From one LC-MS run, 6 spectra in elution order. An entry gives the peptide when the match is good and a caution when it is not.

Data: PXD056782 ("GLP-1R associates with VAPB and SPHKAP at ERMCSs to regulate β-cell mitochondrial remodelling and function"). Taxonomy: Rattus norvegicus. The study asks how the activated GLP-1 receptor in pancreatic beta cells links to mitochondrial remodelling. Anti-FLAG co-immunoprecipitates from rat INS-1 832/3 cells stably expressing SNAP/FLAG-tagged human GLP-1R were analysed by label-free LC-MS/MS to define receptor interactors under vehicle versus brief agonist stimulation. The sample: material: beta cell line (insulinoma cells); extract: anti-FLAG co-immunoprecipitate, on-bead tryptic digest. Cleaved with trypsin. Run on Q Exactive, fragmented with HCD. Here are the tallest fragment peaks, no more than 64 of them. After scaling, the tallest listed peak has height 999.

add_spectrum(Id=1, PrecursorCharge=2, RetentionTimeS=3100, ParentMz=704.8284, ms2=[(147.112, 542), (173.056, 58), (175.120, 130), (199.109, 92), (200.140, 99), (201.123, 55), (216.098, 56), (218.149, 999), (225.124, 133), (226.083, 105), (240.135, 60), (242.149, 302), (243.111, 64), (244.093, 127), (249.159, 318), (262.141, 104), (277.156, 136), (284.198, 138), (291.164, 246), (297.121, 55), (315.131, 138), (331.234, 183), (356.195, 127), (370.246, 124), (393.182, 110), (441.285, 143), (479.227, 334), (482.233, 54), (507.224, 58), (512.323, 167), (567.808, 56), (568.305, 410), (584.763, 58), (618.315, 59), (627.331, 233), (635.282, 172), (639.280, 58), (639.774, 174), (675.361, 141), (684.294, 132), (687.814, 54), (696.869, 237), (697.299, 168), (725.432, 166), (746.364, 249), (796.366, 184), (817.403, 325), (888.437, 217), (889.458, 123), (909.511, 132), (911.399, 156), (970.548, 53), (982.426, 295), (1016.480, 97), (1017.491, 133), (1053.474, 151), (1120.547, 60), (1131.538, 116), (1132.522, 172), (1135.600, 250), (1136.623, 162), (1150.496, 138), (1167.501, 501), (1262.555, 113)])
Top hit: LQNAADVPANMDK with a sodium ion in place of a proton (+21.982 Da) (unlocalised)
Probability correct: 0.90
Annotation: 147.112 y1, 262.141 y2, 393.182 y3, 507.224 y4, 911.399 y8, 982.426 y9, 1053.474 y10, 1167.501 y11, 242.149 b2, 356.195 b3, 635.282 b6, 1016.480 b10, 1262.555 b12, 1150.496 y11-NH3, 639.280 y12-H2O++, 639.774 y12-NH3++, 225.124 b2-NH3

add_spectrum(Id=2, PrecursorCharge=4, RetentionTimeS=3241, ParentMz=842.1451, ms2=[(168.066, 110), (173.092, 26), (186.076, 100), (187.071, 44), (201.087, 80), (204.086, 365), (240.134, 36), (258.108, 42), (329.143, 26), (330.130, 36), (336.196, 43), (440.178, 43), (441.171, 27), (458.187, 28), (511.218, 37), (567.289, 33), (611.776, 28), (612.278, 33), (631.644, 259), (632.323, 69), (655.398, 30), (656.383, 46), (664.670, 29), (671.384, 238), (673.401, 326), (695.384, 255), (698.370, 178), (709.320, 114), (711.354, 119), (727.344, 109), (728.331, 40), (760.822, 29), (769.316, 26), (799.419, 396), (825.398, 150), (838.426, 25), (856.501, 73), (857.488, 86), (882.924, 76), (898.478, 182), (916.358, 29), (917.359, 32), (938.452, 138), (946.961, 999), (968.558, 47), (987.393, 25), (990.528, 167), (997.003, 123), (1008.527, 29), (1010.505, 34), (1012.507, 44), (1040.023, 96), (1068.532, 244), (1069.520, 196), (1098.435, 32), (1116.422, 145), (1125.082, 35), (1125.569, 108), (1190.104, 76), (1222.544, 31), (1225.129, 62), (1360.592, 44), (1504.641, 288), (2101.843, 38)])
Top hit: EAAGEAEEEAELGSVPGGERPAGEGQGEPSSRPK with an M+1 precursor
Probability correct: 0.90
PTMs: none
Calculated mass: 3363.5451 Da
Intensity explained: 39%
Bonds covered: 11 of 33
Annotation: 671.384 y6, 336.196 y6++, 946.961 y19++, 631.644 y19+++, 664.670 y20+++, 1040.023 y21++, 1068.532 y22++, 1125.082 y23++, 1225.129 y25++, 201.087 b2, 329.143 b4, 458.187 b5, 916.358 b9, 987.393 b10, 1116.422 b11, 938.452 y19-NH3++, 440.178 b5-H2O, 511.218 b6-H2O, 1098.435 b11-H2O, 173.092 a2, 258.108 AGE internal, 330.130 EAE internal, 917.359 b9 M+1

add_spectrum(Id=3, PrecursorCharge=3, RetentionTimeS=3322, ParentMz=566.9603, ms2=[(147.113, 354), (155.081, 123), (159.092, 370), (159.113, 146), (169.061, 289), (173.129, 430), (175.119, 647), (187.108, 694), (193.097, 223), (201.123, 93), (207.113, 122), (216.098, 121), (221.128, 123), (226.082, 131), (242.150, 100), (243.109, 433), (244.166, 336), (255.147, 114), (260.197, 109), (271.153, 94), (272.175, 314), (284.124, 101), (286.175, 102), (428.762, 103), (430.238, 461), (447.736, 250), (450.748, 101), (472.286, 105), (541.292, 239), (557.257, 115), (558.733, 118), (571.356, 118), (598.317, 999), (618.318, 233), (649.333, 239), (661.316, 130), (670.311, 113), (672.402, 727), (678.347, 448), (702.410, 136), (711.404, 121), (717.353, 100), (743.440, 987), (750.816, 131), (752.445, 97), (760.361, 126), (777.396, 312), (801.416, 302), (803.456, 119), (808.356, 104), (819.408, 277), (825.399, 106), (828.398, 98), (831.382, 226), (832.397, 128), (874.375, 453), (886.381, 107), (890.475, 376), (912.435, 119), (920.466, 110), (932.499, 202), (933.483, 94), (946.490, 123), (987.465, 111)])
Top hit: SKTEEPSDLIGPEAPK with an M+1 precursor
Probability correct: 0.80
Annotation: 147.113 y1, 244.166 y2, 541.292 y5, 271.153 y5++, 598.317 y6, 711.404 y7, 159.092 b3++, 874.375 b8, 987.465 b9, 618.318 y12-NH3++, 557.257 b5-H2O, 284.124 GPE internal

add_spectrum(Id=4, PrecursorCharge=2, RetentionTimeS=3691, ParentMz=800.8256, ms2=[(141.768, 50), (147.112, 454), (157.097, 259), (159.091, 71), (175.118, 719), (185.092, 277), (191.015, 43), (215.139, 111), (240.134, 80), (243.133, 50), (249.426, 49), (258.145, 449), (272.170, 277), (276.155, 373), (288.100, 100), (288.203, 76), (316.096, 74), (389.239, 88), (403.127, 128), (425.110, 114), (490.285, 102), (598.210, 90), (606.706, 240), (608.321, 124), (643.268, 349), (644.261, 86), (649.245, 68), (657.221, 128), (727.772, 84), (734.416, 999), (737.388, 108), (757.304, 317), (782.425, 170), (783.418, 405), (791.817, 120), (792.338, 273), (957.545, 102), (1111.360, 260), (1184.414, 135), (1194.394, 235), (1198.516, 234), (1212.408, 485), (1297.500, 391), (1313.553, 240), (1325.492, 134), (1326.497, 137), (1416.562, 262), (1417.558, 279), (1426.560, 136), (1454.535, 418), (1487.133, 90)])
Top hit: SPCDSGYSYETIEK with a sodium ion in place of a proton (+21.982 Da) (unlocalised)
Probability correct: 0.90
Annotation: 147.112 y1, 276.155 y2, 389.239 y3, 490.285 y4, 1198.516 y10, 1313.553 y11, 1416.562 y12, 757.304 y13++, 185.092 b2, 288.100 b3, 403.127 b4, 1111.360 b10, 1212.408 b11, 1325.492 b12, 1454.535 b13, 258.145 y2-H2O, 1194.394 b11-H2O, 157.097 a2, 1184.414 a11, 1297.500 a12, 791.817 p-H2O++, 215.139 TI internal, 243.133 IE internal, 316.096 PCD internal, 1326.497 b12 M+1, 1417.558 y12 M+1

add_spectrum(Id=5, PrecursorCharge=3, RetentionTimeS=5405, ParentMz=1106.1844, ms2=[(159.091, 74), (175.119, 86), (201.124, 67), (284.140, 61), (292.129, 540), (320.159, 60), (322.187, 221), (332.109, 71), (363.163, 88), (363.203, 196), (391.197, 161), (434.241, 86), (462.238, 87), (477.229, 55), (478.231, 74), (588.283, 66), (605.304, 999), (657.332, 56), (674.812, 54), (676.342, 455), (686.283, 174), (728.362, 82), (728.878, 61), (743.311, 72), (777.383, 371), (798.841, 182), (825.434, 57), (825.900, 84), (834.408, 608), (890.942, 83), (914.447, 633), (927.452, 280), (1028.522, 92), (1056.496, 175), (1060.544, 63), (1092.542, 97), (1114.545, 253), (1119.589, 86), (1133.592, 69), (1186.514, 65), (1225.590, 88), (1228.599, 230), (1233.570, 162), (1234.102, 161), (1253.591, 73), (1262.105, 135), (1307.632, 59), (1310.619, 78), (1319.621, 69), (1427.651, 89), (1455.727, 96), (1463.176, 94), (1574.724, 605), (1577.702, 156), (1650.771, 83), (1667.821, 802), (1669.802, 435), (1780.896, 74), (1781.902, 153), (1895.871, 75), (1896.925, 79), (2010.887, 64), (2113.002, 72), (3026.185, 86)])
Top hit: AGYVASEN[Deamidated]GPWATDDIPDNLNSIHTAPGEFR with an M+1 precursor
Probability correct: 0.85
PTMs: deamidation on N8
Calculated mass: 3314.5116 Da
Intensity explained: 69%
Bonds covered: 18 of 30
Annotation: 175.119 y1, 322.187 y2, 605.304 y5, 676.342 y6, 777.383 y7, 914.447 y8, 1114.545 y10, 1228.599 y11, 1455.727 y13, 728.362 y13++, 1667.821 y15, 834.408 y15++, 1780.896 y16, 890.942 y16++, 1056.496 y19++, 1233.570 y22++, 1262.105 y23++, 1319.621 y24++, 1427.651 y26++, 1463.176 y27++, 292.129 b3, 391.197 b4, 462.238 b5, 588.283 y5-NH3, 1650.771 y15-NH3, 825.900 y15-NH3++, 1253.591 y23-NH3++, 1310.619 y24-H2O++, 1186.514 b12-H2O, 363.203 a4, 434.241 a5, 201.124 SI internal, 284.140 PW internal, 320.159 GYV internal, 332.109 SEN[Deamidated] internal, 159.091 immonium W, 1781.902 y16 M+1

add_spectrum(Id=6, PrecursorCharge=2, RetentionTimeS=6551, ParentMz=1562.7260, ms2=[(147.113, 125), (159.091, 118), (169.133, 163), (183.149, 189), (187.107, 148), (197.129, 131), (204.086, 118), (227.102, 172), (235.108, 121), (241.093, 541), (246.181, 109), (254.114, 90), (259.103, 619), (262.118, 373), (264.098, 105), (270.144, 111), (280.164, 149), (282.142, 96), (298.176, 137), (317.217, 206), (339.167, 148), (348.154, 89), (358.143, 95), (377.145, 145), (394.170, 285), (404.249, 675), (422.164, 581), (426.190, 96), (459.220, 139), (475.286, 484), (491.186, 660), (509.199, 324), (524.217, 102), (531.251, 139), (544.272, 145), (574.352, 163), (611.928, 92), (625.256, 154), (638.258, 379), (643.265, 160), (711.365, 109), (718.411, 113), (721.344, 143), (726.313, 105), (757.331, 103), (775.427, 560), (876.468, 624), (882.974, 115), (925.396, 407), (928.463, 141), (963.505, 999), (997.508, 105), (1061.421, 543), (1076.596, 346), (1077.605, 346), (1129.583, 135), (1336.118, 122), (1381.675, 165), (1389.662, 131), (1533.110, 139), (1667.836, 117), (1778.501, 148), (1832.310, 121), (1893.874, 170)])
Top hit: FNVGEDCPVFDGLFEFCQLSTGGSVASAVK with an M+1 precursor
Probability correct: 0.90
PTMs: none
Calculated mass: 3122.4365 Da
Intensity explained: 35%
Bonds covered: 12 of 29
Annotation: 147.113 y1, 246.181 y2, 317.217 y3, 404.249 y4, 475.286 y5, 574.352 y6, 718.411 y8, 775.427 y9, 876.468 y10, 963.505 y11, 1076.596 y12, 262.118 b2, 459.220 PVFD internal, 1077.605 y12 M+1